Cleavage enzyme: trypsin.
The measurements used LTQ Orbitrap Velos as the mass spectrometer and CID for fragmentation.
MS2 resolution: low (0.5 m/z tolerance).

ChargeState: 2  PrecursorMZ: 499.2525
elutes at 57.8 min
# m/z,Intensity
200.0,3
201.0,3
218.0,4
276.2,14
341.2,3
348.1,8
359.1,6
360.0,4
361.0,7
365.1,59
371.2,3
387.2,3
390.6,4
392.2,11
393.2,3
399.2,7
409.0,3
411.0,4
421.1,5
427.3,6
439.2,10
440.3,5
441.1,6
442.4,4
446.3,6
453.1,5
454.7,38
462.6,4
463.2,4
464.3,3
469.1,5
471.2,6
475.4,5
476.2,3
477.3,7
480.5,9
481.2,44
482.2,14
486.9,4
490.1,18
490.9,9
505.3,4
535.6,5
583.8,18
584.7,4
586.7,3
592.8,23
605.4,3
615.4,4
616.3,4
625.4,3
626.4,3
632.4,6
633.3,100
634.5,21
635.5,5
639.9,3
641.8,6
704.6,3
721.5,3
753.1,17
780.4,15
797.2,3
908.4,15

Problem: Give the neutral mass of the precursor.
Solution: Take the m/z, subtract 1.00728, multiply what remains by 2, and you get 996.490 Da.

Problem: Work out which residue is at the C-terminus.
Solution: A (alanine).

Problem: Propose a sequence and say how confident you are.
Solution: {"LYDLQFQA": "high, 99%"}

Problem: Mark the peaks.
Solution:
y2 218.0
y3-NH3 348.1
y3 365.1
b3 392.2
b3+i 393.2
a4 477.3
p-H2O^2 490.1
b4 505.3
a5 605.4
b5-H2O 615.4
b5-NH3 616.3
b5 633.3
b5+i 634.5
b6 780.4
b7 908.4

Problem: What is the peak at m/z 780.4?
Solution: The peak at m/z 780.4 belongs to b6, i.e. the first 6 residues (LYDLQF), charge 1+.

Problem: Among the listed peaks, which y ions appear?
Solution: y2 and y3.

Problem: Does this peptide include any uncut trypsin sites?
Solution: No missed cleavages.

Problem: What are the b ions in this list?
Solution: b3, b4, b5, b6 and b7.